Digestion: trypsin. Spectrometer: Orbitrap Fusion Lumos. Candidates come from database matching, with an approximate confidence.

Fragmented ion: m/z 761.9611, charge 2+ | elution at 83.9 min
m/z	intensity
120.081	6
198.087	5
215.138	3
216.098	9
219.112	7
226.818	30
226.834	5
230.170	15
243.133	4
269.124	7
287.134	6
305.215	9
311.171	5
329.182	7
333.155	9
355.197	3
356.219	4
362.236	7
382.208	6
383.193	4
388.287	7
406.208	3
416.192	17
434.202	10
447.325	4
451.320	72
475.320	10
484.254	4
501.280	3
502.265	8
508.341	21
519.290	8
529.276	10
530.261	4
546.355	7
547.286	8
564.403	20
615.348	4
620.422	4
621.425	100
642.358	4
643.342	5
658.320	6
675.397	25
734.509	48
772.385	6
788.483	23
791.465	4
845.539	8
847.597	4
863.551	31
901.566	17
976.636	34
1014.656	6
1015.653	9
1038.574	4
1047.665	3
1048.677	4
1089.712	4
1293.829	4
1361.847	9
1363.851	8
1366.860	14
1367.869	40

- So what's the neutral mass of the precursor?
  Using (m/z − 1.00728) × 2, the mass is 1521.908 Da.

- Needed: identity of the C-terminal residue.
  K = lysine.

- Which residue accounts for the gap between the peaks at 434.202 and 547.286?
  The observed gap, 113.084, agrees with the residue mass of leucine or isoleucine (L/I), 113.084.

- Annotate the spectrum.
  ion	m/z
imm. F	120.081
int NT-H2O	198.087
int TL	215.138
int NT	216.098
b2	219.112
int LE	243.133
int ANT-H2O	269.124
int ANT	287.134
whole tag	305.215
int NTL-H2O	311.171
int NTL	329.182
b3	333.155
int LLE	356.219
a4	406.208
b4-H2O	416.192
b4	434.202
y1	451.320
a5	519.290
b5-H2O	529.276
b5-NH3	530.261
b5	547.286
y2	564.403
y3	621.425
b6-H2O	642.358
b6-NH3	643.342
y4	734.509
b7-NH3	772.385
y5-H2O	845.539
y5	863.551
y6	976.636
y7	1089.712

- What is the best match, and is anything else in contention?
  FANTLLELGIK(+304.21)
Posterior probability: 99%
Other contenders: -

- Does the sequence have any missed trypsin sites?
  Missed sites: 0.